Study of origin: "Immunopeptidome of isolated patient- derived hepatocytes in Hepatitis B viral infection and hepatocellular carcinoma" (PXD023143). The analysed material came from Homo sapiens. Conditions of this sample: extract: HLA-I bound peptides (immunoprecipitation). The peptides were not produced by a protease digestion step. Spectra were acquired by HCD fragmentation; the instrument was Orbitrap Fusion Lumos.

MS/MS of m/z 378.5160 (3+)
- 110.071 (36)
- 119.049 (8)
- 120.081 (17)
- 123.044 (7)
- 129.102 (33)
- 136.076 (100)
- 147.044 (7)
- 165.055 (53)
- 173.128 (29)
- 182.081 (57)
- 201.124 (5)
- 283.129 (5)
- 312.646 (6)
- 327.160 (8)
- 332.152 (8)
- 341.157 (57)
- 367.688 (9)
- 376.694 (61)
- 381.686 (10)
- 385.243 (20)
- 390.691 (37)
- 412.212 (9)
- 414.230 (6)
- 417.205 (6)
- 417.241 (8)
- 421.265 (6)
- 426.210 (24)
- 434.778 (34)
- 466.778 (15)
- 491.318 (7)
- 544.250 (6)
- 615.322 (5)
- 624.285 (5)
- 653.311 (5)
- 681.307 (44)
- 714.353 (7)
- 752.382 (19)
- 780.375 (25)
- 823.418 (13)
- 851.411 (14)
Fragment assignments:
y1+	182.081
y2+	283.129
b5+	624.285
b5++	312.646
b6+	681.307
b6++	341.157
b7+	780.375
b7++	390.691
b8+	851.411
b8++	426.210
b6-H2O++	332.152
b7-H2O++	381.686
b8-H2O++	417.205
a6+	653.311
a7+	752.382
a8+	823.418
H immonium	110.071
Y immonium	136.076
Hits:
1. HSRNEGVATY (almost certain)
Formula: C47H72N16O17 | Theoretical neutral mass: 1132.5261 Da | Mass error: +0.0 ppm | Bond coverage: 5 of 9 | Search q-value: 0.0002 | Residues the ladder does not order: H1-E5